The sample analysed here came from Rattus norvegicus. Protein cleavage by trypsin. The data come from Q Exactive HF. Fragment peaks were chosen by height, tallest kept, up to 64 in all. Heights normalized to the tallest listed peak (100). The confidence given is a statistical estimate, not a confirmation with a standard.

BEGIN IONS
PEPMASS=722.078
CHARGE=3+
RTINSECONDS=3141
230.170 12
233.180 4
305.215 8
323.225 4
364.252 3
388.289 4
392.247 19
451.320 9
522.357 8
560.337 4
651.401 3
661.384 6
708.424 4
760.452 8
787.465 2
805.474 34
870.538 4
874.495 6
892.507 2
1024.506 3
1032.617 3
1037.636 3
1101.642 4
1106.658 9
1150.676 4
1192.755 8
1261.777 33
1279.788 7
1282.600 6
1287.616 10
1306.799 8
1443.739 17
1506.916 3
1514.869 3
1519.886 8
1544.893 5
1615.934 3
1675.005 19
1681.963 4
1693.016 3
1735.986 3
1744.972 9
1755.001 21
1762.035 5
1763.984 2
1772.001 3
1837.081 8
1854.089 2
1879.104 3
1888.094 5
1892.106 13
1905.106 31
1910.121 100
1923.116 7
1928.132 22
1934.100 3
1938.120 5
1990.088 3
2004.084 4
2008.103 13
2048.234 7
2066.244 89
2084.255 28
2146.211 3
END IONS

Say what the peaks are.
y(1) = 451.320 | y(2) = 522.357 | y(3) = 651.401 | y(4) = 708.424 | y(5) = 805.474 | b(1) = 392.247 | b(3) = 560.337 | b(4) = 661.384 | b(5) = 760.452 | b(6) = 1192.755 | y(5)-H2O = 787.465 | y(6)-H3PO4 = 874.495 | y(7)-H3PO4 = 1306.799 | y(9)-H3PO4 = 1506.916 | y(11)-H3PO4 = 1675.005 | b(7)-H3PO4 = 1261.777 | b(10)-H3PO4 = 1544.893 | b(11)-H3PO4 = 1615.934 | a(1) = 364.252 | whole tag = 305.215

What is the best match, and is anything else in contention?
[TMTpro]-SPATVK[TMTpro]S[Phospho]PGEAK[TMTpro] (very strong)